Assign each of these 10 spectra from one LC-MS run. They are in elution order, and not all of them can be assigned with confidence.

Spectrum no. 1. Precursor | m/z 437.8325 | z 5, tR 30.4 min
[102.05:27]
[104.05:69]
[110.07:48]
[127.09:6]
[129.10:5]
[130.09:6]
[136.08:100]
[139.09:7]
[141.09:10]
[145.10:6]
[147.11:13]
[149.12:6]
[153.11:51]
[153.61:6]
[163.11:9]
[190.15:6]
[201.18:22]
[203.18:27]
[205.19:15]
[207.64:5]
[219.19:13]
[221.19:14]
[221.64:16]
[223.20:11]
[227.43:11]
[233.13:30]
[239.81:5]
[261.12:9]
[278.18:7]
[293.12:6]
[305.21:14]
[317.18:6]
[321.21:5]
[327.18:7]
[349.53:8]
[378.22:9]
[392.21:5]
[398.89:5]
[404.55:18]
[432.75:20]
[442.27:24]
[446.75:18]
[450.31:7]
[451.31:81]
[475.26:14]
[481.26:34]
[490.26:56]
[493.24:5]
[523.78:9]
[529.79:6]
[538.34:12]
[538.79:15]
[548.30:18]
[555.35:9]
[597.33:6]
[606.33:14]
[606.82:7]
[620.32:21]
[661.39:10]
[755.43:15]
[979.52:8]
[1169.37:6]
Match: [+304.2054]-HLAEHSPYYEAMK[+304.2054] via the M+1 peak, probability 99%
Bond coverage: 8 of 12; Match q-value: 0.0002; Protein match: Heat shock protein 75 kDa, mitochondrial (TRAP1, A0A452FD38); Position in protein: 505-517
Fragment matches: 136.08 (Imm-Y); 451.31 (y1); 104.05 (Imm-M); 490.26 (b6 2+); 110.07 (Imm-H); 481.26 (b6-H2O 2+); 102.05 (Imm-E); 442.27 (b1); 620.32 (b8 2+); 446.75 (b5 2+); 221.64 (b1 2+); 755.43 (b4); 538.79 (b7 2+); 305.21 (intact tag); 378.22 (b4 2+); 555.35 (b2); 979.52 (b6); 327.18 (b6 3+); 278.18 (b2 2+); 529.79 (b7-H2O 2+)

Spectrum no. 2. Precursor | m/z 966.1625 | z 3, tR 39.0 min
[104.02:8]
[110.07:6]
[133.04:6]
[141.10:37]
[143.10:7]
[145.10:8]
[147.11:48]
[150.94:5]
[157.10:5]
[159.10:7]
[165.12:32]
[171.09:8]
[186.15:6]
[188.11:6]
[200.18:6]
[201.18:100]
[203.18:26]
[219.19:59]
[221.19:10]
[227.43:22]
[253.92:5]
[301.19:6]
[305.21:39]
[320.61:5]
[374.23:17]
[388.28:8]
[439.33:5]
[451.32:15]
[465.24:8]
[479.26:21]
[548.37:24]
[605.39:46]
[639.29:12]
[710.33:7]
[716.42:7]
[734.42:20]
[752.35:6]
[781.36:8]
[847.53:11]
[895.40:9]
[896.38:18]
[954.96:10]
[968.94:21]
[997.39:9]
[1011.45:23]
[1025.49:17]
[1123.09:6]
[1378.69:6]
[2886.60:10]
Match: [+304.2054]-C[+71.0371]C[+57.0215]AADDK[+304.2054]EGC[+57.0215]FLLEGPK[+304.2054], probability 90%
Mass error: -1.4 ppm; Bond coverage: 12 of 16; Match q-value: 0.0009
Fragment matches: 605.39 (y3); 305.21 (intact tag); 548.37 (y2); 968.94 (b11 2+); 479.26 (b1); 734.42 (y4); 896.38 (b5); 1025.49 (b12 2+); 451.32 (y1); 639.29 (b2); 847.53 (y5); 895.40 (b10 2+); 781.36 (b4); 710.33 (b3); 716.42 (y4-H2O); 133.04 (Imm-C(cam))

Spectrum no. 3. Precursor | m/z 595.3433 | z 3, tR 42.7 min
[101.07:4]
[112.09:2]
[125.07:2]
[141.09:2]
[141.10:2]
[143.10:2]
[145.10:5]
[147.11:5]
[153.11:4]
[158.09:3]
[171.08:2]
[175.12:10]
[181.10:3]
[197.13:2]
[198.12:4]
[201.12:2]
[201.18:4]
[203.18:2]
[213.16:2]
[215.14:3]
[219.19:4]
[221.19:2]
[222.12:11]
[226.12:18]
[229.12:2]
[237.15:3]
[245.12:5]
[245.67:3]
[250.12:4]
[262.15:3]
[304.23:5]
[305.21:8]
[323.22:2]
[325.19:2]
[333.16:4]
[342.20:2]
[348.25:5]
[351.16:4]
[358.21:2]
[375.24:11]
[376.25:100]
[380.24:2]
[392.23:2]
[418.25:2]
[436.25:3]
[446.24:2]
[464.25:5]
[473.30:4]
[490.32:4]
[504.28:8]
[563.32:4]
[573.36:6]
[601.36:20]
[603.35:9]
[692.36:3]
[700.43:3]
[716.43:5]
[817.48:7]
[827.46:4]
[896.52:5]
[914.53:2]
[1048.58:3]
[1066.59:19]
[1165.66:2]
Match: no reliable match

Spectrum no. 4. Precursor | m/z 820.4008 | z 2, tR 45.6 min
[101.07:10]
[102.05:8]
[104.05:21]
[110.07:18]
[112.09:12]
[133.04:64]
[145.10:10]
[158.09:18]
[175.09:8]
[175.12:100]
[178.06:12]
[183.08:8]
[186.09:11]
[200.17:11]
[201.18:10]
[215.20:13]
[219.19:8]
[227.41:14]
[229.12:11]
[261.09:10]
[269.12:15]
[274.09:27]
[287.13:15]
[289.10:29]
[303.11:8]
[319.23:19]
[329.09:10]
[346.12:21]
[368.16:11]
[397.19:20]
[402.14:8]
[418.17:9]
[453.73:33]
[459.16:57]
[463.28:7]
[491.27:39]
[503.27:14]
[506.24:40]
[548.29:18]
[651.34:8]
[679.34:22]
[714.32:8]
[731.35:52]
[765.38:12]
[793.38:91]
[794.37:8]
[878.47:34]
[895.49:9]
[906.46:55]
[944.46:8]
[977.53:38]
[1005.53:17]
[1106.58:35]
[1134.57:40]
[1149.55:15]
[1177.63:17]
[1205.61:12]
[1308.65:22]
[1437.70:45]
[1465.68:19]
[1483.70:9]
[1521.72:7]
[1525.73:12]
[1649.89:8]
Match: [+304.2054]-E[+57.0215]GMNIVEAMER, probability 75%; other, probability 25%
Fragment matches: 175.12 (y1); 793.38 (b4); 906.46 (b5); 1437.70 (a10); 1134.57 (b7); 506.24 (y4); 491.27 (b1); 977.53 (a6); 1106.58 (a7); 878.47 (a5); 679.34 (b3); 104.05 (Imm-M); 1465.68 (b10); 158.09 (y1-NH3); 548.29 (b2); 1005.53 (b6); 1149.55 (y10); 287.13 (y2-NH3); 112.09 (Imm-R-NH3); 765.38 (a4); 1205.61 (b8); 229.12 (int(VE)); 261.09 (int(ME)); 418.17 (y3-NH3); 102.05 (Imm-E); 651.34 (a3); 303.11 (int(GMN)); 463.28 (a1)

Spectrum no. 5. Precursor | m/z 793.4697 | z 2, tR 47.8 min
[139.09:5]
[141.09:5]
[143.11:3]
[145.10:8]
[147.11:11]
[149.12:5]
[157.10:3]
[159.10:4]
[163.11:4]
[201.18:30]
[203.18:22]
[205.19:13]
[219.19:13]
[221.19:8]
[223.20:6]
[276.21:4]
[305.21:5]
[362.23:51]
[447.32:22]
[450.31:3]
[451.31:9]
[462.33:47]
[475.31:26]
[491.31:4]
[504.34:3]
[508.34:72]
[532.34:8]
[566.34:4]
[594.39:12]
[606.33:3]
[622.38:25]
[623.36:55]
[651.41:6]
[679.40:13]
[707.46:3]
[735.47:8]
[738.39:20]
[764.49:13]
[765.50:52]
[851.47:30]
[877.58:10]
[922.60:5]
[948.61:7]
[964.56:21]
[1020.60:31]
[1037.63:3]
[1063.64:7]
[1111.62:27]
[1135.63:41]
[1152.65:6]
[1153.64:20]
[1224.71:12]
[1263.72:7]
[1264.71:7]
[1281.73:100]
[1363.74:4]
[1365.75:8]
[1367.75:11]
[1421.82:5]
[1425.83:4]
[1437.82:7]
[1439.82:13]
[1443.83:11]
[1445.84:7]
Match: [+304.2054]-GLFIIDD[+57.0215]K[+304.2054], probability 60%; [+304.2054]-GLFIID[+57.0215]DK[+304.2054], probability 15%; other, probability 25%
Fragment matches, taking the likeliest candidate: 623.36 (y2); 362.23 (b1); 1135.63 (b7); 851.47 (y4); 1111.62 (y6); 475.31 (b2); 622.38 (b3); 447.32 (a2); 964.56 (y5); 738.39 (y3); 1224.71 (y7); 594.39 (a3); 451.31 (y1); 735.47 (b4); 305.21 (intact tag); 606.33 (y2-NH3)

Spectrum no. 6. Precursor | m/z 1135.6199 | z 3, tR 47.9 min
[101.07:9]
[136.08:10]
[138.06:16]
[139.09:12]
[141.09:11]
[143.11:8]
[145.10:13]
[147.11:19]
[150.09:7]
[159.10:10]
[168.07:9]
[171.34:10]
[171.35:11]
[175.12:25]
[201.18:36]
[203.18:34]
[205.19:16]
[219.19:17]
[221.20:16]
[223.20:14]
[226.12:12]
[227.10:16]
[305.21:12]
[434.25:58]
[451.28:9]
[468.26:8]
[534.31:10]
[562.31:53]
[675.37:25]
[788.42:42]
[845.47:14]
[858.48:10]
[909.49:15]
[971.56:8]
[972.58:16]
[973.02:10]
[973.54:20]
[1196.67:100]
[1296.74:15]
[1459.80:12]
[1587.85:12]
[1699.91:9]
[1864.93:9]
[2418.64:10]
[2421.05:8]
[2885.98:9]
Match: [+304.2054]-EQPEK[+304.2054]EPELQQYVPQLQNNTILR via the M+2 peak, probability 85%; other, probability 15%
Bond coverage: 9 of 22; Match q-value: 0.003; Protein match: Eukaryotic translation initiation factor 3 subunit A (EIF3A, A0A452EWF9); Position in protein: 416-438
Fragment matches: 1196.67 (y10); 434.25 (b1); 562.31 (b2); 788.42 (b4); 175.12 (y1); 675.37 (b6 2+); 227.10 (int(PE)); 226.12 (int(QP)); 973.02 (b11 2+); 534.31 (a2); 136.08 (Imm-Y); 858.48 (y7); 101.07 (Imm-Q); 971.56 (y8)

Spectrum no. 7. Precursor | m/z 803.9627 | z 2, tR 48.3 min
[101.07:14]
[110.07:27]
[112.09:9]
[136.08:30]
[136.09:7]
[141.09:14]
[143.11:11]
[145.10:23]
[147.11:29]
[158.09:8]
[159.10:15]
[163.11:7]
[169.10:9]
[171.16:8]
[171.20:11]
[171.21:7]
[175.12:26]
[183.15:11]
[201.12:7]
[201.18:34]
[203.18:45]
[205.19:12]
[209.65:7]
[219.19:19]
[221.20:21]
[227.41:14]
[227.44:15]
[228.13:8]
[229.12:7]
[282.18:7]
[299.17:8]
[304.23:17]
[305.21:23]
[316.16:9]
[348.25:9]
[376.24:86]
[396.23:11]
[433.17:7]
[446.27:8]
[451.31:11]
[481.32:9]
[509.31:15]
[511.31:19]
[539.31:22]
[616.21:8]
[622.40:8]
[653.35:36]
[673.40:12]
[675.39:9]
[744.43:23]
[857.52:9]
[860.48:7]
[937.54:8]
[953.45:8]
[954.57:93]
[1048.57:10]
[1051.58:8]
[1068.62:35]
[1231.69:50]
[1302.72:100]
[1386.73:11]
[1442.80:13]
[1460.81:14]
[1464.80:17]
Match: [+304.2054]-AYNPLAGGLLTGR, probability 99%
Mass error: -2.3 ppm; Bond coverage: 9 of 12; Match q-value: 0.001
Fragment matches: 954.57 (y10); 376.24 (b1); 1231.69 (y12); 653.35 (b3); 1068.62 (y11); 136.08 (Imm-Y); 175.12 (y1); 744.43 (y8); 539.31 (b2); 511.31 (a2); 509.31 (int(PLAGGL)); 673.40 (y7); 1048.57 (b8); 348.25 (a1); 316.16 (y3-NH3); 857.52 (y9); 112.09 (Imm-R-NH3); 158.09 (y1-NH3); 937.54 (y10-NH3); 299.17 (int(LAGG)); 446.27 (y4); 228.13 (int(GGL)); 1051.58 (y11-NH3); 282.18 (int(PLA))

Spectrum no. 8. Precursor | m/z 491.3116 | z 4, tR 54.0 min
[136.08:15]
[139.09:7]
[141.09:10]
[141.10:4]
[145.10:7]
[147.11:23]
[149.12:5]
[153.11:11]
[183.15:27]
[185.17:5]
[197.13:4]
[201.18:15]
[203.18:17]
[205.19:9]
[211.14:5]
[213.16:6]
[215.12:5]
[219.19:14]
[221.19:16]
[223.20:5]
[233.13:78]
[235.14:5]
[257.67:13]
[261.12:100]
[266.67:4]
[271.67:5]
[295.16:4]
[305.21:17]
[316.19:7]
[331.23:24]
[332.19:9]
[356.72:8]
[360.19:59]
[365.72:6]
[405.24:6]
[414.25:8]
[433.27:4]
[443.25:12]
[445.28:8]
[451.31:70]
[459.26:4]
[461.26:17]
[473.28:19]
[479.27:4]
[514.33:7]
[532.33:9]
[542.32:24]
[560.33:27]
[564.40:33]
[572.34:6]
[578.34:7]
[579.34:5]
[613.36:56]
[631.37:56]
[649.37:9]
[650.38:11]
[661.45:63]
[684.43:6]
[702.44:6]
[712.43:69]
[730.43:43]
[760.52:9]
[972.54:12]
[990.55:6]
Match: unidentified

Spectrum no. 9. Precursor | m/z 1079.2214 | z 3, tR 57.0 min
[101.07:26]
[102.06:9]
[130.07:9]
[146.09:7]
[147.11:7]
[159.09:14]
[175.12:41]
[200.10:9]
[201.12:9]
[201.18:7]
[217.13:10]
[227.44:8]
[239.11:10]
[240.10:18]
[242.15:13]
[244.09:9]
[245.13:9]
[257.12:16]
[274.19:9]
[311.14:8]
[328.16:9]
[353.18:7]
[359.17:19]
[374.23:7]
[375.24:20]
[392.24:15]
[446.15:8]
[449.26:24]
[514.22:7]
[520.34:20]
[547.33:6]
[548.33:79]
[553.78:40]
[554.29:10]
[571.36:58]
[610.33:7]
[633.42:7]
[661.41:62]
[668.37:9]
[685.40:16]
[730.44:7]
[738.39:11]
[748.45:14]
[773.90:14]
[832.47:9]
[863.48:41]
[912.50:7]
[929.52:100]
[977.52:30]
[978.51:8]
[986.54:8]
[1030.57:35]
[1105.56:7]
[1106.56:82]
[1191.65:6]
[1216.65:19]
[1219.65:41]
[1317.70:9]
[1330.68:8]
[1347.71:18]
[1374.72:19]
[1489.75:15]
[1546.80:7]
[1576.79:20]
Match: [+304.2054]-SGVISDNELQQALSN[+0.9840]GTWTPFNPVTVR, probability 90%
Mass error: -1.2 ppm; Bond coverage: 24 of 26
Fragment matches: 929.52 (y8); 1106.56 (b8); 548.33 (b3); 661.41 (b4); 571.36 (y5); 175.12 (y1); 863.48 (b6); 1219.65 (b9); 1030.57 (y9); 977.52 (b7); 101.07 (Imm-Q); 449.26 (b2); 375.24 (y3); 520.34 (a3); 1576.79 (y14); 1216.65 (y10); 1374.72 (y12); 359.17 (int(PFN)); 1347.71 (b10); 685.40 (y6); 257.12 (int(QQ)); 392.24 (b1); 1489.75 (y13); 159.09 (Imm-W); 748.45 (b5); 242.15 (int(LQ)); 217.13 (int(PF-CO)); 200.10 (int(QA)); 832.47 (y7); 274.19 (y2); 201.12 (int(IS)); 1317.70 (y11); 668.37 (y6-NH3); 328.16 (int(QQA)); 245.13 (int(PF)); 102.06 (Imm-E); 244.09 (int(NE)); 446.15 (int(SDNE)); 1330.68 (b10-NH3); 730.44 (b5-H2O); 912.50 (y8-NH3); 1546.80 (b12); 1191.65 (a9)

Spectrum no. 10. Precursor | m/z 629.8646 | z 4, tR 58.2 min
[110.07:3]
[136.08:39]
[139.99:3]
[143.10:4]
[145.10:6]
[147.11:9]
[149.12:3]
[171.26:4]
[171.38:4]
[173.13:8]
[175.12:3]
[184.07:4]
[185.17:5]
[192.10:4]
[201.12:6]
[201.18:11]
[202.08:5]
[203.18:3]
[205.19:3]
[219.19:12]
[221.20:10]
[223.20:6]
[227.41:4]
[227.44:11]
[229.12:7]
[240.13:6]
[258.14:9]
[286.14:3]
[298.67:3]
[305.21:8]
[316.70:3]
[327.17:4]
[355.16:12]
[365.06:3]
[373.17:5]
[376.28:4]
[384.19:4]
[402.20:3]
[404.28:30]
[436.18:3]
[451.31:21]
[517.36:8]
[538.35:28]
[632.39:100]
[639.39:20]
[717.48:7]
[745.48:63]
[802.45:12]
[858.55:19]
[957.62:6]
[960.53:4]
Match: [+304.2054]-VLDLIVN[+0.9840]GISINSAYTSK[+304.2054], probability 70%; [+304.2054]-VLDLIVNGISIN[+0.9840]SAYTSK[+304.2054], probability 15%; other, probability 15%
Protein match: Calcium-transporting ATPase (ATP2B4, A0A452FKM9); Position in protein: 499-516
Fragment matches, taking the likeliest candidate: 632.39 (b3); 745.48 (b4); 136.08 (Imm-Y); 404.28 (b1); 538.35 (y2); 451.31 (y1); 639.39 (y3); 858.55 (b5); 802.45 (y4); 258.14 (int(GIS)); 305.21 (intact tag); 517.36 (b2); 229.12 (int(LD)); 240.13 (int(GIS-H2O)); 957.62 (b6); 373.17 (int(N[+0.9840]GIS)); 202.08 (int(NS)); 184.07 (int(NS-H2O)); 376.28 (a1); 960.53 (y6); 436.18 (int(NSAY)); 286.14 (int(N[+0.9840]GI))

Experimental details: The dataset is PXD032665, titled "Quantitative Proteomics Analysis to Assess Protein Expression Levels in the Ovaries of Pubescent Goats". Sample origin: Capra hircus. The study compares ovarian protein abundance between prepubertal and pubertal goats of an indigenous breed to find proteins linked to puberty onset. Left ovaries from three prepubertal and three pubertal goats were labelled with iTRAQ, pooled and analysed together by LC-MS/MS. Sample conditions: strain: Anhui white goat; material: ovary; itraq mix: prepubertal and pubertal ovaries. Proteolysis was carried out with trypsin. Mass spectrometer used: Q Exactive HF.